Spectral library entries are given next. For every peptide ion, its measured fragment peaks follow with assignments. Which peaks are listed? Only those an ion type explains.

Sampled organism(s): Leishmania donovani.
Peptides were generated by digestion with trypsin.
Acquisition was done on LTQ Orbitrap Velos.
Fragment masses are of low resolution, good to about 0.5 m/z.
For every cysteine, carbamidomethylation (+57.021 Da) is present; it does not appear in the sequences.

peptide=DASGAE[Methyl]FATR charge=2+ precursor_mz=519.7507
159.02 5 a2
175.05 10 y1
187.07 11 b2
256.11 8 b3-H2O
258.13 13 y2-H2O
259.12 18 y2-NH3
276.15 100 y2
313.04 12 b4-H2O
329.23 11 y3-H2O
347.18 16 y3
384.16 5 b5-H2O
402.26 11 b5
494.30 29 y4
637.36 48 y5
708.36 11 y6
765.32 26 y7
852.45 11 y8
864.35 13 b9
Reliability: 90%